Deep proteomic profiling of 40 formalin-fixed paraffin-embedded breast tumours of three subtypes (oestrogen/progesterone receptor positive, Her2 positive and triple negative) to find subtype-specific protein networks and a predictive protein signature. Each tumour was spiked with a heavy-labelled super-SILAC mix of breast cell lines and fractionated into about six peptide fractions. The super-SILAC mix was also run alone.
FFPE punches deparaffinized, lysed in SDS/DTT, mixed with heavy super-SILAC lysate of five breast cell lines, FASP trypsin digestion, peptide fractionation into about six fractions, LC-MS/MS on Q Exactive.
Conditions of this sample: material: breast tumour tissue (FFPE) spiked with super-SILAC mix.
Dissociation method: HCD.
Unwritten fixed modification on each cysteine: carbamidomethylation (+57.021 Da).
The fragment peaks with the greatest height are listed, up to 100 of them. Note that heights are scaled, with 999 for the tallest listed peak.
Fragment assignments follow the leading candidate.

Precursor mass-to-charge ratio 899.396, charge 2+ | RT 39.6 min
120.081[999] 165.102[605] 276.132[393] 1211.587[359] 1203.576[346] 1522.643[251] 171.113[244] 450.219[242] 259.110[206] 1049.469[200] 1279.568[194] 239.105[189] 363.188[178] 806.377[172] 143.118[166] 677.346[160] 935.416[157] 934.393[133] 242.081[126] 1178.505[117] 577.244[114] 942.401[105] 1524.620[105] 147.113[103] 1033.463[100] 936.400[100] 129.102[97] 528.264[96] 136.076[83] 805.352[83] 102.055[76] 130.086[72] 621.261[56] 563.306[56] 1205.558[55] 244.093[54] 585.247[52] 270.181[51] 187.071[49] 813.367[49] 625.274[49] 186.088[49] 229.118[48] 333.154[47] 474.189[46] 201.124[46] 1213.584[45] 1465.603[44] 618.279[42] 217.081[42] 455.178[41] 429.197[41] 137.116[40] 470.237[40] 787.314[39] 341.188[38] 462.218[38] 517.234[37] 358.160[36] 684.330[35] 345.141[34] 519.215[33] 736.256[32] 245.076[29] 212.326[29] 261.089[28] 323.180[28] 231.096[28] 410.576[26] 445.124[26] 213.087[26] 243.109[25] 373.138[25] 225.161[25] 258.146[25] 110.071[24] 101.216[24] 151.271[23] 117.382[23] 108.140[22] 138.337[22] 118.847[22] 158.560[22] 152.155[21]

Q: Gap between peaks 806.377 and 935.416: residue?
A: The residue matching the gap of 129.039 is glutamate (E), residue mass 129.043.

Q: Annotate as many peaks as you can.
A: 147.113 is y1, 363.188 is y3, 450.219 is y4, 563.306 is y5, 677.346 is y6, 806.377 is y7, 935.416 is y8, 1049.469 is y9, 1178.505 is y10, 1279.568 is y11, 1465.603 is y13, 276.132 is b2, 333.154 is b3, 519.215 is b5, 1522.643 is b14, 129.102 is y1-H2O, 130.086 is y1-NH3, 258.146 is y2-H2O, 259.110 is b2-NH3, 186.088 is internal QG, 187.071 is internal GE, 201.124 is internal LS, 213.087 is internal ET-H2O, 217.081 is internal SE, 231.096 is internal ET, 243.109 is internal QGG, 244.093 is internal EN, 345.141 is internal TEN, 102.055 is imm(E), 120.081 is imm(F)

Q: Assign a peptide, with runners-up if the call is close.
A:
* FQGGETENEENLSSEK (99%)

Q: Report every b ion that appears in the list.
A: b2, b3, b5 and b14.